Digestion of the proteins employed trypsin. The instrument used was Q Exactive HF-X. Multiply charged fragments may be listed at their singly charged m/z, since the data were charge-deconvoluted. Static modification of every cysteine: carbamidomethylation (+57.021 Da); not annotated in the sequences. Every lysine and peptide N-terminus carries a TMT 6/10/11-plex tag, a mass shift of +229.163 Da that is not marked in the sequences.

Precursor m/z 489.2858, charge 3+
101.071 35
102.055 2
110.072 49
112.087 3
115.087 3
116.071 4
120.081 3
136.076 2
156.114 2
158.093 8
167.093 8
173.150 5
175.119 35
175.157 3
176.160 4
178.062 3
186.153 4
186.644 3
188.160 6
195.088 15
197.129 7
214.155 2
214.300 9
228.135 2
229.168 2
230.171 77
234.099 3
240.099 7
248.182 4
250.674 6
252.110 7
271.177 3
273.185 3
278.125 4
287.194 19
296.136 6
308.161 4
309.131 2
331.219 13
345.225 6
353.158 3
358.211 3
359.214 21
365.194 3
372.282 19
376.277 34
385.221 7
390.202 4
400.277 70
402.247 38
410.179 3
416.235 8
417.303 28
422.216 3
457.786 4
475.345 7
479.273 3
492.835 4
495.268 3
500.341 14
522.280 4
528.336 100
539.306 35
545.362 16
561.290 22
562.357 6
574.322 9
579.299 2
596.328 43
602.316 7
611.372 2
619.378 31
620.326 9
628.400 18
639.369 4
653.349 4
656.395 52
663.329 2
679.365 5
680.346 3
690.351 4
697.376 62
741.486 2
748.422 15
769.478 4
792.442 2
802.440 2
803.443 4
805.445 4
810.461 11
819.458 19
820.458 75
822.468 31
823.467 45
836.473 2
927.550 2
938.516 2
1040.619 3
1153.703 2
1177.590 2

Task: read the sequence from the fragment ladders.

Given a precursor m/z of 489.2858 and a charge of 3+, the neutral mass equals 1464.836 Da.

y ions in order from the C-terminus, measured from water plus a proton (19.018):
y1 175.119: +156.101 = R
y3 345.225: +170.106 = a gap (could be A + V, or G + L/I, in either order)
y4 402.247: +57.022 = G
y5 539.306: +137.059 = H
y6 596.328: +57.022 = G
y7 697.376: +101.048 = T
y8 810.461: +113.085 = L/I
y9 938.516: +128.055 = Q
Taking the last y ion from MH+ leaves 527.33 = an open gap

Beginning at a proton (1.007), read the b ions from the N-terminus:
b1 287.194: +286.187 = G with the terminal +229.16
b2 400.277: +113.083 = L/I
b3 528.336: +128.059 = Q
b4 656.395: +128.059 = Q
b5 769.478: +113.083 = L/I
b7 927.550: +158.072 = a gap (could be A + S, or G + T, in either order)

Combined: GLQQLTGHG<gap 170.106>R. These steps give only the mass of each gap. L stands for leucine or isoleucine, which have the same mass.

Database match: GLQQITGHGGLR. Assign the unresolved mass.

Gap 170.106 -> GL (170.106)
The whole peptide comes to 1464.836 Da, against 1464.836 measured.

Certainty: very high, 99%
Annotation:
m/z 101.071: Q immonium
m/z 110.072: H immonium
m/z 112.087: R-17 immonium
m/z 158.093: y1-17
m/z 167.093: internal GH-28
m/z 175.119: y1
m/z 195.088: internal GH
m/z 228.135: internal GGL
m/z 230.171: whole tag
m/z 252.110: internal GHG
m/z 271.177: y2-17
m/z 278.125: internal TGH-18
m/z 287.194: b1
m/z 296.136: internal TGH
m/z 309.131: internal GHGG
m/z 345.225: y3
m/z 353.158: internal TGHG
m/z 365.194: internal HGGL
m/z 372.282: a2
m/z 385.221: y4-17
m/z 400.277: b2
m/z 402.247: y4
m/z 500.341: a3
m/z 522.280: y5-17
m/z 528.336: b3
m/z 539.306: y5
m/z 579.299: y6-17
m/z 596.328: y6
m/z 628.400: a4
m/z 639.369: b4-17
m/z 656.395: b4
m/z 679.365: y7-18
m/z 680.346: y7-17
m/z 697.376: y7
m/z 741.486: a5
m/z 769.478: b5
m/z 792.442: y8-18
m/z 810.461: y8
m/z 927.550: b7
m/z 938.516: y9